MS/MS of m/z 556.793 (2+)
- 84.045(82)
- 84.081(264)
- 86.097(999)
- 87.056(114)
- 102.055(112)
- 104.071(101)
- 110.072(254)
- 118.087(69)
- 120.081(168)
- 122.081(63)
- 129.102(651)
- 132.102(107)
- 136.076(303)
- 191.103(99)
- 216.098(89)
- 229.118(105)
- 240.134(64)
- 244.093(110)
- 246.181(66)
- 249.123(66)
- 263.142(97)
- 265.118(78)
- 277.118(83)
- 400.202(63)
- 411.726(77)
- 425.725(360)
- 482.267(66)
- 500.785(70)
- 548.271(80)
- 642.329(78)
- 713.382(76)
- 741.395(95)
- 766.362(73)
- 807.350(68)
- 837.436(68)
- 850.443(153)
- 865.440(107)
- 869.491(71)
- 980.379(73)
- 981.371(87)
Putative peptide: NEKVIEHIM, firm, 99%
Monoisotopic mass: 1111.5696 Da
Matched intensity: 53%
Protein: Protein S100-A9 (S100A9, P06702)
Location: 55-63
Neutral mass: 1111.571 Da
Residues the ladder does not order: N1-E2, I5-E6
Fragment annotation: {"84.045": "E-H2O immonium", "84.081": "K-NH3 immonium", "86.097": "L/I immonium", "87.056": "a1", "102.055": "E immonium", "110.072": "H immonium", "216.098": "a2", "244.093": "b2", "263.142": "y2", "400.202": "y3", "425.725": "b7++", "482.267": "b8++", "642.329": "y5", "713.382": "b6", "741.395": "y6", "850.443": "b7", "869.491": "y7"}

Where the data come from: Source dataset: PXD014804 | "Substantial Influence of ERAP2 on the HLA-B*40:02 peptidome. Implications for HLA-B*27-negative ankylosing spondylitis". The sample derives from Homo sapiens. Enzyme: none (no digestion step). Instrument used: Q Exactive. Fragmentation used: HCD.